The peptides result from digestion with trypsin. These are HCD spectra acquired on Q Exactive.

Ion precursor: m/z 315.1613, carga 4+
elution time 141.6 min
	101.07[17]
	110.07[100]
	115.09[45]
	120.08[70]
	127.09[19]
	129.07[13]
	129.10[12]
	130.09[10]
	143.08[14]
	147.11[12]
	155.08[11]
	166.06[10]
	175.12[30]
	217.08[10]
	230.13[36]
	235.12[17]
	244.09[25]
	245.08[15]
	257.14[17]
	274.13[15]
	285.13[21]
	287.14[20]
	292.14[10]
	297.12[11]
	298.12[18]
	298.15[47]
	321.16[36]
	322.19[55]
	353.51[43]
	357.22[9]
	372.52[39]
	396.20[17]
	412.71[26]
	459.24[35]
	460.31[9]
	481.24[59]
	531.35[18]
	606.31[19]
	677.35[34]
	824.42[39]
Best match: AAGPHFAFHFR [firm, 99%]
Precursor error: -3.3 ppm; Measured neutral mass: 1256.616 Da; Order not fixed by the main ion series: none
Assignments: 110.07 [imm H], 120.08 [imm F], 481.24 [y_7^2], 322.19 [y_2], 115.09 [a_2], 353.51 [y_8^3], 372.52 [y_9^3], 824.42 [y_6], 230.13 [y_3^2], 321.16 [y_7^3], 459.24 [y_3], 677.35 [y_5], 175.12 [y_1], 412.71 [y_6^2], 285.13 [HF internal], 606.31 [y_4], 127.09 [GP-CO internal], 257.14 [HF-CO internal], 101.07 [AG-CO internal], 235.12 [PH internal], 396.20 [y_10^3], 143.08 [b_2], 129.07 [AG internal], 155.08 [GP internal], 292.14 [GPH internal]